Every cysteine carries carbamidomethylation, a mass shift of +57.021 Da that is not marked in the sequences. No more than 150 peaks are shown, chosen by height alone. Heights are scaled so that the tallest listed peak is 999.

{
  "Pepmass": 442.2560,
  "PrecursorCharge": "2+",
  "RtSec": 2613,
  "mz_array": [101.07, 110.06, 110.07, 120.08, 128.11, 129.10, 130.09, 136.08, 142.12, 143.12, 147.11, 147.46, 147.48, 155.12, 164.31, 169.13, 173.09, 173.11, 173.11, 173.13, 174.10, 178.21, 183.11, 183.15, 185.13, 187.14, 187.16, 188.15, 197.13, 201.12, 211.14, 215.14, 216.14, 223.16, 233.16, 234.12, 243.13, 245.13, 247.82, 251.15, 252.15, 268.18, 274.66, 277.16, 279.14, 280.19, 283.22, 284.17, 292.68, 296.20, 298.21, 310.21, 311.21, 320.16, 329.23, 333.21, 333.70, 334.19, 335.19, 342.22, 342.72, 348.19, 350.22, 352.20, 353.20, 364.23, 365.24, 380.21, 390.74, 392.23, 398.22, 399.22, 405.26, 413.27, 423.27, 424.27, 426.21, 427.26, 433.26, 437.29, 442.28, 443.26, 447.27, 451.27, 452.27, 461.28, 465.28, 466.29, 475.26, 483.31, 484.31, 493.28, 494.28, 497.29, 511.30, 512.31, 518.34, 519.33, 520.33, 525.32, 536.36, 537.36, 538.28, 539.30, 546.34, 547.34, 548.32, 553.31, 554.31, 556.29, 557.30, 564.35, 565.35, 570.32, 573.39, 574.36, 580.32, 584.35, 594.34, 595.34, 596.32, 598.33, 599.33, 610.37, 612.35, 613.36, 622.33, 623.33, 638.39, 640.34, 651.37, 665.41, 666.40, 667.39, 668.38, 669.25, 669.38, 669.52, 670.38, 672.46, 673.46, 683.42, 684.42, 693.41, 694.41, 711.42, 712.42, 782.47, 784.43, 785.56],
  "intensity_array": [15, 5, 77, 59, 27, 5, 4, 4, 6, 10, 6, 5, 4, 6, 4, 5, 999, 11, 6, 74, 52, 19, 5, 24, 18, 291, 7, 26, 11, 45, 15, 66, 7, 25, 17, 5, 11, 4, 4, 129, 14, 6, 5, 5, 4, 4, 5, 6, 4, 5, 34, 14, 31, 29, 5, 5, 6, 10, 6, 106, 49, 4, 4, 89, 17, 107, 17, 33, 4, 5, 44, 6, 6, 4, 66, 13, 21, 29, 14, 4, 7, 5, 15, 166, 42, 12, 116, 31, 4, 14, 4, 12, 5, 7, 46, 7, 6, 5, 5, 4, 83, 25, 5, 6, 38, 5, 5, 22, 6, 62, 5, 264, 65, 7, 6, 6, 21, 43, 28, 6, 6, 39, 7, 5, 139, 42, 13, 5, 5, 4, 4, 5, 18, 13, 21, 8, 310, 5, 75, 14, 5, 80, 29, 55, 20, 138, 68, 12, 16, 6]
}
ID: VTLHLFPG [90%]; IIHSLFPG [5%]
Different peptides fit this precursor.
Modifications: none; Chemical formula: C43H66N10O10; Calculated monoisotopic mass: 882.4963 Da; Cleavages seen: 5 of 7; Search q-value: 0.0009; Measured neutral mass: 882.497 Da
What each peak is (top candidate):
imm. H 110.07
imm. F 120.08
y2+ 173.09
a2+ 173.13
b2-H2O+ 183.11
int(TL-CO) 187.14
int(TL-CO) isotope 188.15
int(TL-H2O) 197.13
b2+ 201.12
int(TL) 215.14
int(TL) isotope 216.14
int(LH-CO) 223.16
int(FP) 245.13
int(LH) 251.15
int(LH) isotope 252.15
b3-H2O+ 296.20
y3+ 320.16
int(TLH-H2O) 334.19
int(TLH) 352.20
int(TLH) isotope 353.20
int(LHL) 364.23
int(LHL) isotope 365.24
int(HLF) 398.22
int(HLF) isotope 399.22
a4+ 423.27
a4+ isotope 424.27
b4+ 451.27
b4+ isotope 452.27
int(TLHL) 465.28
int(TLHL) isotope 466.29
int(LHLF) 511.30
int(LHLF) isotope 512.31
a5+ 536.36
a5+ isotope 537.36
b5-H2O+ 546.34
b5-H2O+ isotope 547.34
b5+ 564.35
b5+ isotope 565.35
a6+ 683.42
a6+ isotope 684.42
b6-H2O+ 693.41
b6-H2O+ isotope 694.41
b6+ 711.42
b6+ isotope 712.42
y7+ 784.43

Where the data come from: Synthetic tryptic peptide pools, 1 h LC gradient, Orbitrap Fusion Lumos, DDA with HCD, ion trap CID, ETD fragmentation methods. Recorded for this sample: run type: standard; material: synthetic tryptic peptide pool. Spectra were acquired by HCD fragmentation. These are synthetic peptides, not a digest.